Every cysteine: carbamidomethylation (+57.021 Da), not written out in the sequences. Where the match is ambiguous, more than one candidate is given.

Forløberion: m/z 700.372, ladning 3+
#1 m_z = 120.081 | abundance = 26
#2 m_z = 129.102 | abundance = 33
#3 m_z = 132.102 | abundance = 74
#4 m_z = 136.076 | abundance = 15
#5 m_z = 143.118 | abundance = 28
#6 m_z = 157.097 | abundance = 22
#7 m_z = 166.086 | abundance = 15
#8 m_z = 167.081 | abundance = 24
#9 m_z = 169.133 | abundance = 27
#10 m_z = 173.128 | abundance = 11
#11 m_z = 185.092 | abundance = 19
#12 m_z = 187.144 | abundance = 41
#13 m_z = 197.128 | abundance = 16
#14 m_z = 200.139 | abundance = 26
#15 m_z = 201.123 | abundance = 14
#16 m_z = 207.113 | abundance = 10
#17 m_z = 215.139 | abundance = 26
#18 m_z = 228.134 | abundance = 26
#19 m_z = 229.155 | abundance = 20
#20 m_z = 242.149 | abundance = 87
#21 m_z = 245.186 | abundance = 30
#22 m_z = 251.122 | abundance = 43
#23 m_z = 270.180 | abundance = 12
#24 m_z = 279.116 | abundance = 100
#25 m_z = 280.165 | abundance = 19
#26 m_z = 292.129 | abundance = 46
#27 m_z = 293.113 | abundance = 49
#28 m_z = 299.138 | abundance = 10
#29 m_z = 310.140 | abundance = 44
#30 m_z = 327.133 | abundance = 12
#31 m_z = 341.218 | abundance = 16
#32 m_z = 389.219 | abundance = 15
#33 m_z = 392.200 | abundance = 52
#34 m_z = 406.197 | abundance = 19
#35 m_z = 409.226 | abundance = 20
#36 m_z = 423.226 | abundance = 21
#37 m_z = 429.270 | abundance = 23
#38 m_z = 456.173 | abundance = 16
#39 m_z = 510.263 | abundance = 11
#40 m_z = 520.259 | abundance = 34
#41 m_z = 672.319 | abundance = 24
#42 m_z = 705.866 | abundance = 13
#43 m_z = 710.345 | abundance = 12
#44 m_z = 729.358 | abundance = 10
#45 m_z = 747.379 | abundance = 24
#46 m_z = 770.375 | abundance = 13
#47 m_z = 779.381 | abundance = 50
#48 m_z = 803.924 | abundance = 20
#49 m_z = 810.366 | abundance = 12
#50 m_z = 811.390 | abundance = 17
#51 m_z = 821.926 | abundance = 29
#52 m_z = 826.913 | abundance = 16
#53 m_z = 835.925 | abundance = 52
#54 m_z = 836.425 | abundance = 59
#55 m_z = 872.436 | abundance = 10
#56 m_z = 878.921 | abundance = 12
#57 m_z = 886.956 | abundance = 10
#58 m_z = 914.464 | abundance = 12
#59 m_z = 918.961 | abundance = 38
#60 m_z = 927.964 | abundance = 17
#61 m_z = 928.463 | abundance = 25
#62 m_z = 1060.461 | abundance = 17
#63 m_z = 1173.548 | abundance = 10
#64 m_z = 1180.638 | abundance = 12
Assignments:
132.102: y1
187.144: a2
197.128: b2-H2O
215.139: b2
245.186: y2
406.197: b8++
429.270: y4
510.263: b5
705.866: b13++
710.345: b7
770.375: b14-H2O++
779.381: b14++
811.390: b8
826.913: b15-H2O++
835.925: b15++
836.425: b15++ isotope
918.961: b17-H2O++
927.964: b17++
928.463: b17++ isotope
1180.638: b11
Best candidate: TITGHAETKQLTEM(+15.99)LPSIL (prob. 99%)
Bonds covered: 10 of 18; Taxon: Homo sapiens; Observed mass: 2098.094 Da

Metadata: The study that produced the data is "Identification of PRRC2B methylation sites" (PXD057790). Sample: Homo sapiens. The sample: strain: HEK 293T; extract: chymotrypsin digest. Proteins were subjected to digestion with chymotrypsin. Fragment spectra were generated by HCD and measured on Q Exactive.